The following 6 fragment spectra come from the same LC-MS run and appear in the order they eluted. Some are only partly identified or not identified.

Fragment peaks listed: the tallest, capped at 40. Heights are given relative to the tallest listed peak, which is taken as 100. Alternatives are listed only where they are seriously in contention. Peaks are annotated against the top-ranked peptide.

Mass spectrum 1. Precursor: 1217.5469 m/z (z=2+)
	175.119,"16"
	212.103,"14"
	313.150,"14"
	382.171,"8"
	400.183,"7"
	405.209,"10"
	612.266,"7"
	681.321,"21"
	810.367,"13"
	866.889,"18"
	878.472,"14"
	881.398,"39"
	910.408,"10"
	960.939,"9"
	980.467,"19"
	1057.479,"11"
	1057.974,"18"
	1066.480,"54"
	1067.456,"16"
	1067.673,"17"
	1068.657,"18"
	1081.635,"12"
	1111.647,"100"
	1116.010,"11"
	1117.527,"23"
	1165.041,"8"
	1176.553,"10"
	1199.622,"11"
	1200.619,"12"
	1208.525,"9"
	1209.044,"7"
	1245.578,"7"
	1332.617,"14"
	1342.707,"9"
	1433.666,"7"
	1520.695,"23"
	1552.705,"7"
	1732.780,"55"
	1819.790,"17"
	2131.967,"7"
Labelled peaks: 175.119 = y1 +R, 405.209 = y3 +TE, 681.321 = y5 +FE, 810.367 = y6 +E, 881.398 = y7 +A, 980.467 = y8 +V, 1117.527 = y9 +H, 1245.578 = y10 +Q, 1332.617 = y11 +S, 1433.666 = y12 +T, 1520.695 = y13 +S, 1732.780 = y15 +PN(+0.98), 866.889 = y15++, 1819.790 = y16 +S, 910.408 = y16++, 960.939 = y17++ +T, 2131.967 = y19 +PN, 1066.480 = y19++, 1116.010 = y20++ +V, 1552.705 = b15, 1057.479 = y19-H2O++, 1057.974 = y19-NH3++, 1208.525 = prec-NH3++, 212.103 = int PN, 313.150 = int PNT, 400.183 = int PNTS, 612.266 = int PNTSPN(+0.98)
Top hit: SDVPNTSPN(+0.98)STSQHVAEFETER with an M+1 precursor [90%]
Modified residues: deamidation on N9
Formula: C100H153N29O42
Explained intensity: 66%

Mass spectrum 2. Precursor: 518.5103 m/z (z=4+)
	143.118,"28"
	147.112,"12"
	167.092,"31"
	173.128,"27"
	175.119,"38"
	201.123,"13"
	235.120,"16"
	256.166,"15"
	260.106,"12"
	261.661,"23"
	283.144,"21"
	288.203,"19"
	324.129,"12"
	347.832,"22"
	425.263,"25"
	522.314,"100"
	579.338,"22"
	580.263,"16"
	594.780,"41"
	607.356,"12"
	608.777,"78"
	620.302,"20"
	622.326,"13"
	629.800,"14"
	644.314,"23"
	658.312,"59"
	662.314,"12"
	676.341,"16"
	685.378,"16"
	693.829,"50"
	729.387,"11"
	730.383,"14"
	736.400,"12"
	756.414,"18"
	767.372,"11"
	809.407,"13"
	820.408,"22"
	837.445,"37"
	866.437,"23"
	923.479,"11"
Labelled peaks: 175.119 = y1 +R, 288.203 = y2 +L, 425.263 = y3 +H, 522.314 = y4 +P, 261.661 = y4++, 685.378 = y5 +Y, 756.414 = y6 +A, 324.129 = b2 +H(+57.02)E, 608.777 = b9++, 658.312 = b10++ +V, 693.829 = b11++ +A, 167.092 = a1, 235.120 = int PH
Top hit: H(+57.02)EEHERPPFVAYPHLR [25%] / (+57.02)-HEEHERPPFVAYPHLR [10%]
Same sequence; the site is what is uncertain.

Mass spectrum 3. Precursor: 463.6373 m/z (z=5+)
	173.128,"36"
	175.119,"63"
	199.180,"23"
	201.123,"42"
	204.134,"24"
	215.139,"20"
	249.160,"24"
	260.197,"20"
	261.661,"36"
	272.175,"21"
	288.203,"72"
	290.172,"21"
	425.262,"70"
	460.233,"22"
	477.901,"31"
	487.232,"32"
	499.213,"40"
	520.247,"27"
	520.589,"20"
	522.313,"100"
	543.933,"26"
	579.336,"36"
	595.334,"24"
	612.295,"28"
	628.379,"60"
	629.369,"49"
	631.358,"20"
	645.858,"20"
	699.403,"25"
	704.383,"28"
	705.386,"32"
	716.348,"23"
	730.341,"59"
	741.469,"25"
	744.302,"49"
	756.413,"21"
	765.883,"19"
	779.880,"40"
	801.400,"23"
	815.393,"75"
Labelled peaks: 175.119 = y1 +R, 288.203 = y2 +L, 425.262 = y3 +H, 522.313 = y4 +P, 261.661 = y4++, 756.413 = y6 +AY, 730.341 = b11++, 487.232 = b11+++, 779.880 = b12++ +V, 815.393 = b13++ +A, 543.933 = b13+++, 460.233 = prec-NH3^5
Top hit: SRHEEH(+57.02)ERPPFVAYPHLR [15%] / SRH(+57.02)EEHERPPFVAYPHLR [15%]
Same sequence; the site is what is uncertain.

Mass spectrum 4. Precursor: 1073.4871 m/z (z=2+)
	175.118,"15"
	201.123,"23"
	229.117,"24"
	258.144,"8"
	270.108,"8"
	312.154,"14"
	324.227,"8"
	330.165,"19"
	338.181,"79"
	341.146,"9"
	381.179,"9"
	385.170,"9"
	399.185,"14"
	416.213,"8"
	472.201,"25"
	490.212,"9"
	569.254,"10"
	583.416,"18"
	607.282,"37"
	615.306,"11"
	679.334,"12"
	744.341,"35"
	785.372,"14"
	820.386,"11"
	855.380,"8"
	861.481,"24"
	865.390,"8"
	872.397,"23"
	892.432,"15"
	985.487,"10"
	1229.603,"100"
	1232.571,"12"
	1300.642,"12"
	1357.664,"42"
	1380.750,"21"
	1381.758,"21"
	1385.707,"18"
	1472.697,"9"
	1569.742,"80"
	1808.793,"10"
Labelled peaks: 175.118 = y1 +R, 338.181 = y2 +Y, 607.282 = y5 +GPD, 744.341 = y6 +H, 872.397 = y7 +Q, 985.487 = y8 +I, 1229.603 = y10 +PF, 615.306 = y10++, 1300.642 = y11 +A, 1357.664 = y12 +G, 679.334 = y12++, 1472.697 = y13 +D, 1569.742 = y14 +P, 785.372 = y14++, 865.390 = y15++ +C(+57.02), 229.117 = b2 +N(+0.98)L, 330.165 = b3 +T, 1808.793 = b17, 855.380 = y7-NH3, 312.154 = b3-H2O, 399.185 = b4-H2O, 201.123 = a2, 270.108 = int PDG, 341.146 = int PDGA
Top hit: N(+0.98)LTSC(+57.02)PDGAPFIQHGPDYR [98%]
Modified residues: deamidation on N1 and carbamidomethylation on C5
Formula: C93H136N26O31S
Explained intensity: 73%
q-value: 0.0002

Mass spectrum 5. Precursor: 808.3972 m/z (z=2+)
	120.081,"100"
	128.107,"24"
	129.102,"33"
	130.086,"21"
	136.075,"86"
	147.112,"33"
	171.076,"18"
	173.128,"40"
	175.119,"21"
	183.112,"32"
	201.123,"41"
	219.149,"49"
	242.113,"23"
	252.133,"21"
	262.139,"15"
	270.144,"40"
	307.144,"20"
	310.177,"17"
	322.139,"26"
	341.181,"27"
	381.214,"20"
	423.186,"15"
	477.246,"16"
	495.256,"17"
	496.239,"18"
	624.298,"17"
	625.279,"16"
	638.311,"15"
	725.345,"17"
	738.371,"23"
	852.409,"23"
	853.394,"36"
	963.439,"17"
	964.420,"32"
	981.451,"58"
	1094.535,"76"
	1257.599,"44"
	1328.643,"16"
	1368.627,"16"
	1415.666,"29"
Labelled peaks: 147.112 = y1 +K, 310.177 = y2 +Y, 381.214 = y3 +A, 496.239 = y4 +N(+0.98), 625.279 = y5 +E, 738.371 = y6 +I, 853.394 = y7 +D, 981.451 = y8 +Q, 1094.535 = y9 +L, 1257.599 = y10 +Y, 1328.643 = y11 +A, 1415.666 = y12 +S, 201.123 = b2 +VT, 129.102 = y1-H2O, 130.086 = y1-NH3, 963.439 = y8-H2O, 964.420 = y8-NH3, 183.112 = b2-H2O, 270.144 = b3-H2O, 341.181 = b4-H2O, 173.128 = a2, 322.139 = int SAY, 423.186 = int TSAY, 136.075 = immonium Y
Top hit: VTSAYLQDIEN(+0.98)AYK [90%]
Modified residues: deamidation on N11
Formula: C72H110N16O26
Explained intensity: 66%
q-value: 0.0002

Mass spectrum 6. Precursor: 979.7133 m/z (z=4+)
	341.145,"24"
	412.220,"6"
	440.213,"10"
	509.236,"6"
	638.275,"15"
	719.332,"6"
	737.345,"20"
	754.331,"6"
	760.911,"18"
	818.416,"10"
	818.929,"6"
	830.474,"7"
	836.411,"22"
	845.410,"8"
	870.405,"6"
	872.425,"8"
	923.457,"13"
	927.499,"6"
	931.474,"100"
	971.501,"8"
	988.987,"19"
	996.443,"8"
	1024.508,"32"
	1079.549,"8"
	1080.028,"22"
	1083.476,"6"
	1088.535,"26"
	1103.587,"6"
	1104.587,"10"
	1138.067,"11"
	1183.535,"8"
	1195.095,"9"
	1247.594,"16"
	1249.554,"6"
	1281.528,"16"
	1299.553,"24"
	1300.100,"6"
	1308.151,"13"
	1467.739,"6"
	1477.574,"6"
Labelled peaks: 760.911 = y12++, 818.416 = y13++ +N(+0.98), 931.474 = y15++ +PE, 988.987 = y16++ +D, 1024.508 = y17++ +A, 1088.535 = y18++ +Q, 1138.067 = y19++ +V, 1195.095 = y20++ +N, 1308.151 = y22++ +PE, 872.425 = y22+++, 509.236 = b4, 638.275 = b5 +E, 737.345 = b6 +V, 836.411 = b7 +V, 996.443 = b8 +C(+57.02), 1083.476 = b9 +S, 1299.553 = b11 +SE, 1080.028 = y18-NH3++, 719.332 = b6-H2O, 1281.528 = b11-H2O, 754.331 = b13-H2O++, 341.145 = int PEN, 440.213 = int PENV
Top hit: EEIHEVVC(+57.02)SSEPENVQADPEN(+0.98)YTSLLVTWERPR with an M+2 precursor [90%]
Modified residues: carbamidomethylation on C8 and deamidation on N21
Formula: C168H257N45O61S
Explained intensity: 77%

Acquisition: The sample was prepared from Mus musculus. Conditions of this sample: genotype: wild type. The digestion used trypsin. The instrument was Q Exactive Plus, and the fragmentation method was HCD.